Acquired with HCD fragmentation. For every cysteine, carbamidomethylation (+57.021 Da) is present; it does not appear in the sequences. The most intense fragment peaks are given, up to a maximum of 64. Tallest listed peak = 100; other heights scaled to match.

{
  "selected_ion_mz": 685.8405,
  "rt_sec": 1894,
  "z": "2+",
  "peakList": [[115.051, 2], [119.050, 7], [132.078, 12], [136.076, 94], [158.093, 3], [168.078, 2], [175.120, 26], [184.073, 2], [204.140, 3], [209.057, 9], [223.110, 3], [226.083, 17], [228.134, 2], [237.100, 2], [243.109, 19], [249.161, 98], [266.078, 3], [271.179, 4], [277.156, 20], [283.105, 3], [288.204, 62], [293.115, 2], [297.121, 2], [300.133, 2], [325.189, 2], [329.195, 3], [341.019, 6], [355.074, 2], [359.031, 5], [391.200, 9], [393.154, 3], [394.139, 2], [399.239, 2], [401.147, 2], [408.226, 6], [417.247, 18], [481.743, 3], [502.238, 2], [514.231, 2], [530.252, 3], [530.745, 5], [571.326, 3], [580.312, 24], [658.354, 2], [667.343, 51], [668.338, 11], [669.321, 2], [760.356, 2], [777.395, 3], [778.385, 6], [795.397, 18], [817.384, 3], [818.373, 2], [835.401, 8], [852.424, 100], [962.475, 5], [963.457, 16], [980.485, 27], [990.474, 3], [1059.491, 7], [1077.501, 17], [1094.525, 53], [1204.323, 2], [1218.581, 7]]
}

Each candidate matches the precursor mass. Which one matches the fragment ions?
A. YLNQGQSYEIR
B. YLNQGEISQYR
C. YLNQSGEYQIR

(A)
The counts of b and y ions that match are 11 for A, 7 for B and 7 for C.

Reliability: 0.99
What each peak is: 136.076 -> immonium Y | 158.093 -> y1-NH3 | 175.120 -> y1 | 228.134 -> internal LN | 243.109 -> internal NQ | 249.161 -> a2 | 271.179 -> y2-NH3 | 277.156 -> b2 | 288.204 -> y2 | 293.115 -> internal YE | 300.133 -> internal NQG | 391.200 -> b3 | 399.239 -> y3-H2O | 417.247 -> y3 | 481.743 -> y8-H2O²⁺ | 580.312 -> y4 | 667.343 -> y5 | 777.395 -> y6-H2O | 795.397 -> y6 | 835.401 -> y7-NH3 | 852.424 -> y7 | 962.475 -> y8-H2O | 963.457 -> y8-NH3 | 980.485 -> y8 | 1077.501 -> y9-NH3 | 1094.525 -> y9